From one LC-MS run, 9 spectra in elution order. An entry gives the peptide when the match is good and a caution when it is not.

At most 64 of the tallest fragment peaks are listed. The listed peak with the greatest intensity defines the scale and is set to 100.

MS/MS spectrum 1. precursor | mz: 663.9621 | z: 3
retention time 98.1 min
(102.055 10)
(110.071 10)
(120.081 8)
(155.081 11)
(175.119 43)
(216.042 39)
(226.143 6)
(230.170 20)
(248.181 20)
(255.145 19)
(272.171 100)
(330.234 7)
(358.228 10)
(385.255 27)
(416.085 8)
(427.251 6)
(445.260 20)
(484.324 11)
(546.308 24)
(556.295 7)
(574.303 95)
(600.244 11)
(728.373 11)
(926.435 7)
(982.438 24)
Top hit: [+229.1629]-QSEPGSEGDY[+79.9663]M[+15.9949]VLPR
Assignment confidence: 50%
Competing matches: [+229.1629]-QSEPGS[+79.9663]EGDYM[+15.9949]VLPR - 40%
The peaks do not settle the modification site.
Annotated peaks under the best match: 272.17 (y2); 574.30 (b3); 175.12 (y1); 216.04 (Y(ph) immonium); 385.26 (y3); 546.31 (a3); 982.44 (y8-CH4SO); 230.17 (cleaved tag); 445.26 (b2); 255.15 (y2-NH3); 155.08 (internal PG); 484.32 (y4); 728.37 (b5); 358.23 (b1); 102.06 (E immonium); 416.09 (internal GDY[+79.9663]); 556.30 (b3-H2O); 926.44 (b7-H2O); 330.23 (a1); 427.25 (b2-H2O)

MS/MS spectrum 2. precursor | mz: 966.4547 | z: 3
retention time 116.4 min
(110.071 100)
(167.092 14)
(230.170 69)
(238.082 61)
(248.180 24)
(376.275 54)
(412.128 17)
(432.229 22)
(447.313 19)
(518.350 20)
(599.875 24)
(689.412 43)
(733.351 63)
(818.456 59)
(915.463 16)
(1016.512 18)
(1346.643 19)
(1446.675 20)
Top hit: [+229.1629]-SDVSDIS[+79.9663]THTVTY[+79.9663]GNIEGNAAK[+229.1629]
Assignment confidence: 65%
Competing matches: [+229.1629]-SDVSDIST[+79.9663]HTVTY[+79.9663]GNIEGNAAK[+229.1629] - 5%
The peaks do not settle the modification site.
Annotated peaks under the best match: 110.07 (H immonium); 230.17 (cleaved tag); 733.35 (b5); 818.46 (y6); 376.28 (y1); 689.41 (y5); 432.23 (b2); 1446.68 (y11); 518.35 (y3); 447.31 (y2); 1016.51 (b8-H3PO4); 915.46 (b7-H3PO4)

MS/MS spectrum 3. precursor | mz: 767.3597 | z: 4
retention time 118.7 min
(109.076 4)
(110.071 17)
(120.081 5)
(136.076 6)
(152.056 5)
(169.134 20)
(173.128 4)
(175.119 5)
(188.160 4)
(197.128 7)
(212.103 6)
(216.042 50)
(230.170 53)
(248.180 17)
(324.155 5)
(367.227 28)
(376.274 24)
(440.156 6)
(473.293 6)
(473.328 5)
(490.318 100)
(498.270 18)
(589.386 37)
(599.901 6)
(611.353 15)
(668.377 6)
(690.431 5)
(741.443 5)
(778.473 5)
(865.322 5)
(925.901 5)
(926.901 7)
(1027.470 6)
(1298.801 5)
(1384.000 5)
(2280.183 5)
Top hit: [+229.1629]-HMLGEDDY[+79.9663]TRPPEPVY[+79.9663]STVNK[+229.1629]
Assignment confidence: 55%
Competing matches: [+229.1629]-HMLGEDDY[+79.9663]TRPPEPVYS[+79.9663]TVNK[+229.1629] - 20%; [+229.1629]-HMLGEDDYT[+79.9663]RPPEPVY[+79.9663]STVNK[+229.1629] - 15%
The peaks do not settle the modification site.
Annotated peaks under the best match: 490.32 (y2); 230.17 (cleaved tag); 216.04 (Y(ph) immonium); 589.39 (y3); 367.23 (b1); 376.27 (y1); 169.13 (internal PV-CO); 498.27 (b2); 110.07 (H immonium); 611.35 (b3); 197.13 (internal PV); 668.38 (b4); 440.16 (internal PVY[+79.9663]); 136.08 (Y immonium); 473.29 (y2-NH3); 1027.47 (b7); 690.43 (y4); 925.90 (b13(2+)); 324.16 (internal PPE)

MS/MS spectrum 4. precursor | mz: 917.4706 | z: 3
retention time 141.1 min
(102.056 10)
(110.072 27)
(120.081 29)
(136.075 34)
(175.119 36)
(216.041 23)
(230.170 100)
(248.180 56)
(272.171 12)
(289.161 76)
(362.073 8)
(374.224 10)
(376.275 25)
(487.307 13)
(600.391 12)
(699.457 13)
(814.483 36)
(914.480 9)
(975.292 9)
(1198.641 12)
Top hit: [+229.1629]-GSLIVDM[+15.9949]VSDK[+229.1629]GNLIY[+79.9663]SDNR
Assignment confidence: 65%
Competing matches: [+229.1629]-GSLIVDM[+15.9949]VSDK[+229.1629]GNLIYS[+79.9663]DNR - 15%; [+229.1629]-GSLIVDM[+15.9949]VS[+79.9663]DK[+229.1629]GNLIYSDNR - 10%
The peaks do not settle the modification site.
Annotated peaks under the best match: 230.17 (cleaved tag); 289.16 (y2); 814.48 (b6); 175.12 (y1); 136.08 (Y immonium); 216.04 (Y(ph) immonium); 699.46 (b5); 487.31 (b3); 600.39 (b4); 374.22 (b2)

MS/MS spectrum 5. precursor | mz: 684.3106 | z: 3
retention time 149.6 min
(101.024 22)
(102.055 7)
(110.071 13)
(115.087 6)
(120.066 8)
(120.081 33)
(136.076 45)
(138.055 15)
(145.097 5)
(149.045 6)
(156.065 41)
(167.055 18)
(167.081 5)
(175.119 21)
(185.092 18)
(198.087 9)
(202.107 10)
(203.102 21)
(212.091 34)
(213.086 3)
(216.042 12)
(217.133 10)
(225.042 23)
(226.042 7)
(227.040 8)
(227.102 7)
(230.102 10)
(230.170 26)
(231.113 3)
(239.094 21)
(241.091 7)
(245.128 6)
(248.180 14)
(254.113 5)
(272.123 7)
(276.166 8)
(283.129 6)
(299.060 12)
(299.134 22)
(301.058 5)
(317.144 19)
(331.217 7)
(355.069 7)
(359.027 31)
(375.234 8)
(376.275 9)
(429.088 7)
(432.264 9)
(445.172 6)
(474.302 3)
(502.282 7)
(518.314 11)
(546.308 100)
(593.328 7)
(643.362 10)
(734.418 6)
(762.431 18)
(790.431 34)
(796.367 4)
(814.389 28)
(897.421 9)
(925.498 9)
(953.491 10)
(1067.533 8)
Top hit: [+229.1629]-TAGTSFMMT[+79.9663]PY[+79.9663]VVTR
Assignment confidence: 80%
Competing matches: [+229.1629]-TAGTS[+79.9663]FMMTPY[+79.9663]VVTR - 10%; [+229.1629]-TAGT[+79.9663]SFMMTPY[+79.9663]VVTR - 5%
The peaks do not settle the modification site.
Annotated peaks under the best match: 136.08 (Y immonium); 120.08 (F immonium); 814.39 (y6); 230.17 (cleaved tag); 175.12 (y1); 216.04 (Y(ph) immonium); 897.42 (y7-H3PO4); 375.23 (y3); 276.17 (y2); 331.22 (b1); 796.37 (y6-H2O); 474.30 (y4)

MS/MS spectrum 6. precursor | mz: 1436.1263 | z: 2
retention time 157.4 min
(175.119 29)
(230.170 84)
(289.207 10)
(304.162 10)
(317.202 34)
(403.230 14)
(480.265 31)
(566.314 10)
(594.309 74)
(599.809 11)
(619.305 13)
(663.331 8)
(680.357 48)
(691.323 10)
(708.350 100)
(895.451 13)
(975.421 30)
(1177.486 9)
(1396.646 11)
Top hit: [+229.1629]-SYNNPPC[+57.0215]EENLFSDY[+79.9663]ISEVER
Assignment confidence: 70%
Competing matches: [+229.1629]-SYNNPPC[+57.0215]EENLFS[+79.9663]DYISEVER - 30%
The peaks do not settle the modification site.
Annotated peaks under the best match: 708.35 (b4); 230.17 (cleaved tag); 594.31 (b3); 680.36 (a4); 317.20 (b1); 480.27 (b2); 975.42 (y7); 175.12 (y1); 403.23 (y3); 619.31 (y5); 691.32 (b4-NH3); 304.16 (y2); 289.21 (a1); 566.31 (a3); 1177.49 (y9)

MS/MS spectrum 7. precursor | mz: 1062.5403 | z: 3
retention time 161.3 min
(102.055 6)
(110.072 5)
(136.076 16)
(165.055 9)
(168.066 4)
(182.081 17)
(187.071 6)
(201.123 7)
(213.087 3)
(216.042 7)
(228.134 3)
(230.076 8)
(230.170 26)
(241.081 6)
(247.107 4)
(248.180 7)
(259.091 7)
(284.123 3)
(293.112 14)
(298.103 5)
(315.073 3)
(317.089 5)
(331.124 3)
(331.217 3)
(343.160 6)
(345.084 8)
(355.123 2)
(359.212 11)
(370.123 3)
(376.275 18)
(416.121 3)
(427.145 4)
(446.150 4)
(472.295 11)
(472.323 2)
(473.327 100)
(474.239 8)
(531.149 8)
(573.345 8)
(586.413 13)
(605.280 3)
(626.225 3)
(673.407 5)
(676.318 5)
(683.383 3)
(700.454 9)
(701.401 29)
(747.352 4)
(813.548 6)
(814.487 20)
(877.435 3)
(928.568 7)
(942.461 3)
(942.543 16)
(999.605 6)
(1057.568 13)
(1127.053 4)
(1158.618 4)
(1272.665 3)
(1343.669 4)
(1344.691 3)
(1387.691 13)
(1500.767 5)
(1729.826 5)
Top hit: [+229.1629]-EITQIQDTNDINDITY[+79.9663]ADLNLPK[+229.1629]
Assignment confidence: 90%
Competing matches: [+229.1629]-EITQIQDTNDINDIT[+79.9663]YADLNLPK[+229.1629] - 10%
The peaks do not settle the modification site.
Precursor error: +1.4 ppm
Matched intensity: 75%
Residues the ladder does not order: N12-D13, T15-Y16
Annotated peaks under the best match: 473.33 (y2); 701.40 (b4); 230.17 (cleaved tag); 814.49 (b5); 376.28 (y1); 942.54 (b6); 136.08 (Y immonium); 1057.57 (b7); 1387.69 (b10); 586.41 (y3); 359.21 (b1); 472.30 (b2); 700.45 (y4); 345.08 (internal TY[+79.9663]); 573.35 (b3); 531.15 (internal TY[+79.9663]AD); 230.08 (internal ND); 216.04 (Y(ph) immonium); 928.57 (y6); 102.06 (E immonium); 343.16 (internal NDI); 999.61 (y7); 813.55 (y5); 187.07 (internal AD); 1729.83 (b13); 1500.77 (b11); 317.09 (internal TY[+79.9663]-CO); 673.41 (a4); 1158.62 (b8); 446.15 (internal DTND); 1343.67 (y9); 1272.67 (b9); 331.22 (a1); 416.12 (internal TY[+79.9663]A); 228.13 (internal IN); 331.12 (internal DTN); 315.07 (internal Y[+79.9663]A); 683.38 (b4-H2O)

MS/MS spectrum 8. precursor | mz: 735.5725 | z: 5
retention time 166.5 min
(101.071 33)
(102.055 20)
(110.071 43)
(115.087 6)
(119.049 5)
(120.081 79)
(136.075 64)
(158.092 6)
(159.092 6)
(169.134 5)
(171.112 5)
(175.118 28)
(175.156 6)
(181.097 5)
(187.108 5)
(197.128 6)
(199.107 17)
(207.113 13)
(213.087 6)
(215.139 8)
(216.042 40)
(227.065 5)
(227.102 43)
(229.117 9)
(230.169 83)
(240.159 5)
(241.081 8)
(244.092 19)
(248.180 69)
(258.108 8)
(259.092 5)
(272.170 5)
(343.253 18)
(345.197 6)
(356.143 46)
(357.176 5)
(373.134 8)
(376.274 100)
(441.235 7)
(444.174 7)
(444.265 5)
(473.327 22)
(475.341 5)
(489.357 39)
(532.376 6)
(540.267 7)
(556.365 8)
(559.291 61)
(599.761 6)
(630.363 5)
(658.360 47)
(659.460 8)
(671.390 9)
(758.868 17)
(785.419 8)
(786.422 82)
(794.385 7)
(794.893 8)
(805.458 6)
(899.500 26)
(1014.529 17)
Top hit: [+229.1629]-DVDVQIDQEAYLPEEIAGGVEIY[+79.9663]NGDRK[+229.1629]
Assignment confidence: 90%
Competing matches: none found
Precursor error: +8.0 ppm
Matched intensity: 56%
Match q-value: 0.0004
Residues the ladder does not order: Q8-I16, G18-D26
Annotated peaks: 376.27 (y1); 230.17 (cleaved tag); 786.42 (b5); 136.08 (Y immonium); 559.29 (b3); 658.36 (b4); 356.14 (internal PEE); 216.04 (Y(ph) immonium); 101.07 (Q immonium); 899.50 (b6); 102.06 (E immonium); 758.87 (y11(2+)); 1014.53 (b7); 373.13 (internal DQE); 794.89 (y12(2+)+i); 540.27 (internal PEEIA); 794.39 (y12(2+)); 444.17 (internal DQEA); 532.38 (y2); 345.20 (b1); 444.27 (b2); 630.36 (a4); 357.18 (internal QID)

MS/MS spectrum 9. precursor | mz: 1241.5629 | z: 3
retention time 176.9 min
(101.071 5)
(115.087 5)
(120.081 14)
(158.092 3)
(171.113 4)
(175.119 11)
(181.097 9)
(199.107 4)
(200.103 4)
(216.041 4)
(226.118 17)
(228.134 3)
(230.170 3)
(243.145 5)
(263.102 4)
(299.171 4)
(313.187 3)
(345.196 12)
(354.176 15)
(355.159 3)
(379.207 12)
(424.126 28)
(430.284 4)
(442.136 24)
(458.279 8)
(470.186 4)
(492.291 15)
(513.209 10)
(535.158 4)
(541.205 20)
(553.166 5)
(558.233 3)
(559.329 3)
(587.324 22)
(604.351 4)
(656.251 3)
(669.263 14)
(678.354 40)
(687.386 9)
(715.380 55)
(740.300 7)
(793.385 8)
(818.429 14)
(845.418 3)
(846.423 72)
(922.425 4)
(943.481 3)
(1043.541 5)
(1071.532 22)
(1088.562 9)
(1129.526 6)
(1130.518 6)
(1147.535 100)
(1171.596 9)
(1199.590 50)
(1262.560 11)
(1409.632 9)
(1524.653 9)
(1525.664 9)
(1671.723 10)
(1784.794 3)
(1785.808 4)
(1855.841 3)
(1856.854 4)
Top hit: [+229.1629]-DIEQMPQQPTY[+79.9663]VQALFDFDPQEDGELGFR
Assignment confidence: 85%
Competing matches: [+229.1629]-DIEQMPQQPT[+79.9663]YVQALFDFDPQEDGELGFR - 10%
The peaks do not settle the modification site.
Precursor error: -4.9 ppm
Matched intensity: 94%
Residues the ladder does not order: P9-Q13, P20-Q21, G24-E25, G27-F28
Annotated peaks under the best match: 1147.54 (y10); 846.42 (b5); 715.38 (b4); 1199.59 (b8); 678.35 (y6); 424.13 (internal PTY[+79.9663]-H2O); 442.14 (internal PTY[+79.9663]); 587.32 (b3); 1071.53 (b7); 541.21 (internal PTY[+79.9663]V); 226.12 (internal PQ); 492.29 (y4); 354.18 (internal PQQ); 669.26 (internal PTY[+79.9663]VQ); 818.43 (a5); 120.08 (F immonium); 379.21 (y3); 345.20 (b1); 1262.56 (y11); 175.12 (y1); 1671.72 (y14); 181.10 (internal PT-H2O); 1409.63 (y12); 1171.60 (a8); 1525.66 (y13+i); 687.39 (a4); 1524.65 (y13); 458.28 (b2); 793.39 (y7); 740.30 (internal PTY[+79.9663]VQA); 1130.52 (y10-NH3); 1129.53 (y10-H2O); 101.07 (Q immonium); 1043.54 (a7); 216.04 (Y(ph) immonium); 1785.81 (y15+i); 922.43 (y8); 470.19 (internal DPQE); 299.17 (internal VQA); 430.28 (a2); 263.10 (internal FD); 1856.85 (y16+i); 199.11 (internal PT); 171.11 (internal LG); 200.10 (internal QA); 313.19 (internal QAL); 355.16 (internal PQE); 1784.79 (y15); 943.48 (b6); 559.33 (a3); 158.09 (y1-NH3); 228.13 (internal VQ); 230.17 (cleaved tag); 1855.84 (y16); 656.25 (internal PQEDGE)

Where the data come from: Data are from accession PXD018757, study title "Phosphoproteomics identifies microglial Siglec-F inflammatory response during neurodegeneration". In terms of species, the sample is from Mus musculus. Phosphoproteomics of mouse models of neurodegeneration (CK-p25, 5XFAD, Tau P301S) in hippocampus and cortex, compared with wild-type or control mice. TMT-multiplexed peptides were enriched for phosphotyrosine, MAPK/CDK substrate motifs or global phosphopeptides. Protease: trypsin. Peptides were fragmented with HCD.